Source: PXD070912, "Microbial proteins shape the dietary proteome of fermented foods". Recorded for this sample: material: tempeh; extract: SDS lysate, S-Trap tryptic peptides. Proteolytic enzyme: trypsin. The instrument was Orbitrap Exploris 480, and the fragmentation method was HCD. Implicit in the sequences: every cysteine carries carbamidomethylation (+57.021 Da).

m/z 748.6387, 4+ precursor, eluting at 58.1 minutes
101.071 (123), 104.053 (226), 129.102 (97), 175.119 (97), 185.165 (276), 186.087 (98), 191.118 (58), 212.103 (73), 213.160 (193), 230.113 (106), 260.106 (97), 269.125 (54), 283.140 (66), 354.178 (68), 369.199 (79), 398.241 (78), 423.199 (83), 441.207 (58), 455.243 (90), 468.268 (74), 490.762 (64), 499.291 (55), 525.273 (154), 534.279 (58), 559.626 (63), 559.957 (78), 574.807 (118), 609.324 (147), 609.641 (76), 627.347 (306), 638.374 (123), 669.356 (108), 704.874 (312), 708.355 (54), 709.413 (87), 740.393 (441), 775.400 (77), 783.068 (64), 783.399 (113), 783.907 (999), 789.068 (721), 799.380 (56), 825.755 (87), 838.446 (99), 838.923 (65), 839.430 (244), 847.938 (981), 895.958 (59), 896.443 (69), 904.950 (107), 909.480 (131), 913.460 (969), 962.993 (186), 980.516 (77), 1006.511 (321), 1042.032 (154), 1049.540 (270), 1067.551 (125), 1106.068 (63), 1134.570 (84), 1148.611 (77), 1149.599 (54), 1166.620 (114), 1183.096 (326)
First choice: VLGQTQPGGAASVMQSAATRNEQAGLVGHR (prob. 0.99)
Modifications: none
Calculated mass: 2990.5104 Da
Precursor error: +5.1 ppm
Backbone bonds with an ion: 21 of 29
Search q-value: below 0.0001
Order taken from the database: V1-L2, G3-Q4, T19-Q23, G25-L26, G28-H29
Peak assignments: immonium Q 101.071, immonium M 104.053, y1 175.119, a2 185.165, int GQ 186.087, int PGG 212.103, b2 213.160, int QT 230.113, int MQ 260.106, int QPG 283.140, int PGGAA 354.178, y3 369.199, b4 398.241, int PGGAAS 441.207, y4 468.268, b5 499.291, b6 627.347, y6 638.374, y12^2 669.356, y13^2 704.874, y7 709.413, y14^2 740.393, y15-NH3^2 775.400, y15^2 783.907, y24^3 789.068, b9 838.446, y16-NH3^2 839.430, y16^2 847.938, y17-NH3^2 904.950, b10 909.480, y17^2 913.460, y18^2 962.993, b11 980.516, y19^2 1006.511, y20^2 1042.032, b12-H2O 1049.540, b12 1067.551, y22^2 1106.068, y23^2 1134.570, b13-H2O 1148.611, b13-NH3 1149.599, b13 1166.620, y24^2 1183.096